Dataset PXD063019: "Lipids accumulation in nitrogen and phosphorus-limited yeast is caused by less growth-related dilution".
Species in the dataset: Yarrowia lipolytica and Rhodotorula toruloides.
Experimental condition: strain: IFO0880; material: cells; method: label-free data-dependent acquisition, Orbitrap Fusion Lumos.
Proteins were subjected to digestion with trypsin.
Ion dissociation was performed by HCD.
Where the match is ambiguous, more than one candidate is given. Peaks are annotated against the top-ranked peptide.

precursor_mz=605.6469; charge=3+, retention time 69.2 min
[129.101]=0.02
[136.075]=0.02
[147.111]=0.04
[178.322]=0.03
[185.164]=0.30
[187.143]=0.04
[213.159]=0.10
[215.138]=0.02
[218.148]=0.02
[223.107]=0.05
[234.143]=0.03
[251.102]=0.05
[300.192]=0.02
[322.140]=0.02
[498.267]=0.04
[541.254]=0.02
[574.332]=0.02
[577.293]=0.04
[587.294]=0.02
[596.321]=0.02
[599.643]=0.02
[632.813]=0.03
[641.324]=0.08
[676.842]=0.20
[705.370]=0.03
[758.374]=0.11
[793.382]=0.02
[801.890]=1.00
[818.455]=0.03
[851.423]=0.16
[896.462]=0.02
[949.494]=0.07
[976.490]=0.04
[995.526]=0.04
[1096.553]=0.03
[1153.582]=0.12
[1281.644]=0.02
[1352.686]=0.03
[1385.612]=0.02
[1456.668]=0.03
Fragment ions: [(147.11, "y1"), (218.15, "y2"), (574.33, "y5"), (705.37, "y6"), (818.46, "y7"), (949.49, "y8"), (1096.55, "y9"), (1153.58, "y10"), (577.29, "y10 2+"), (1281.64, "y11"), (641.32, "y11 2+"), (1352.69, "y12"), (676.84, "y12 2+"), (758.37, "y13 2+"), (801.89, "y14 2+"), (851.42, "y15 2+"), (213.16, "b2"), (300.19, "b3"), (129.10, "y1-H2O"), (632.81, "y11-NH3 2+"), (793.38, "y14-NH3 2+"), (185.16, "a2"), (599.64, "precursor-H2O 3+"), (223.11, "internal SY-CO"), (251.10, "internal SY"), (322.14, "internal SYA"), (136.08, "imm Y")]
Proposed peptide: IVSYAQGFMLMREAAK (prob. 99%)
Mods: none | Elemental formula: C81H131N21O22S2 | Theoretical neutral mass: 1813.9219 Da | Matched intensity: 88% | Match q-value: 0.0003 | Neutral mass: 1813.919 Da | Order not shown by the fragments: R12-A14